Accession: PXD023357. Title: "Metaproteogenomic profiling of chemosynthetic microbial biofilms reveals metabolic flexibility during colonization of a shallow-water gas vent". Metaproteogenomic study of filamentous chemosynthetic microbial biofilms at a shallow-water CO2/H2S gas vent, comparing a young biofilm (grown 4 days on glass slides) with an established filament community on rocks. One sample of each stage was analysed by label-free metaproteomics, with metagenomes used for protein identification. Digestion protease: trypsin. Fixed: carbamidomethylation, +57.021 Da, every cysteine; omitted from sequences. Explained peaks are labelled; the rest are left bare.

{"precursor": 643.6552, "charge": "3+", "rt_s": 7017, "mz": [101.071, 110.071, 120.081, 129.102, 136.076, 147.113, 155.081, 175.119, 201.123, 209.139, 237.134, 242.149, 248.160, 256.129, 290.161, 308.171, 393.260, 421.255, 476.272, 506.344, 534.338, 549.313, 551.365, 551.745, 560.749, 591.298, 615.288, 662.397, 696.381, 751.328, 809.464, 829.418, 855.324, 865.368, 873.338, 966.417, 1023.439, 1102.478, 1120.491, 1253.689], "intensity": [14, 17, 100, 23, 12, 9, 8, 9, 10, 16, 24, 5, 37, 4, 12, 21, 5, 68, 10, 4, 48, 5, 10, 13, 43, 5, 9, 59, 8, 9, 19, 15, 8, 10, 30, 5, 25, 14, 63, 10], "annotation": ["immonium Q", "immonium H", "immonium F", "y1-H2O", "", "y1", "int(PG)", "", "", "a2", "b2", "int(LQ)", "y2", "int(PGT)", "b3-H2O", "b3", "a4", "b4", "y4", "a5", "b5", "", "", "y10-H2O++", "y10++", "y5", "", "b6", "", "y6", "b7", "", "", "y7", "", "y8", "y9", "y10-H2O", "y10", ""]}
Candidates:
- HVAILQFPGTNCDLDTK (very strong)
Modified residues: only the fixed ones | Elemental formula: C84H133N23O27S | Calculated mass: 1927.9462 Da | Intensity explained: 84% | Bond coverage: 14 of 16